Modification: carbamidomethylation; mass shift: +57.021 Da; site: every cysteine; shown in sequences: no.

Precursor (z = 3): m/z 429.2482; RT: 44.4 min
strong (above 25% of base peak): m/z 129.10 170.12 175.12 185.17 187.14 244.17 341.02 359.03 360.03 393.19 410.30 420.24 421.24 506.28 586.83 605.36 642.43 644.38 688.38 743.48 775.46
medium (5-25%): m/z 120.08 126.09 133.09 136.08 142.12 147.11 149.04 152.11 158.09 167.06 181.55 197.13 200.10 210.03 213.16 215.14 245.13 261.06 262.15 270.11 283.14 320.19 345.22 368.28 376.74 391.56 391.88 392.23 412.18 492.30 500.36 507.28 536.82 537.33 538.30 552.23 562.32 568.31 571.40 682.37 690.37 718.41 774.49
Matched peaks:
y1 +R 175.12
y2 +S 262.15
y3 +M 393.19
y4 +L 506.28
y5 +V 605.36
y6 +L 718.41
y7 +G 775.46
y10 2+ +GDK 538.30
y11 2+ +P 586.83
y11 3+ 391.56
b6 568.31
y1-NH3 158.09
y2-NH3 245.13
Candidates, best first:
* LPGDKGLVLMSR | secure, 99%
PTMs: none | Calculated mass: 1284.7224 Da | Mass error: +0.3 ppm | Share of listed intensity explained: 19% | Measured neutral mass: 1284.723 Da

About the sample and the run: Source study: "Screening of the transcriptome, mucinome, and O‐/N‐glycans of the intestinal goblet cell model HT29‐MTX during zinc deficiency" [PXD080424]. The analysed material came from Homo sapiens. The study asks how zinc deficiency changes the secreted mucin O-glycoproteome (mucinome) of the human goblet cell model HT29-MTX. Cells were grown under zinc deficient, zinc adequate and control conditions in biological triplicates, and mucins in the culture supernatant (plus one cell lysate) were enriched and analysed by glycoproteomics. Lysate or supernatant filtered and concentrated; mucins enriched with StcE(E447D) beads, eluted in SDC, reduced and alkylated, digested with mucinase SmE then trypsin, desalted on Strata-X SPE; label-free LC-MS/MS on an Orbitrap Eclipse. The sample was digested using trypsin. Acquired on Orbitrap Eclipse with HCD.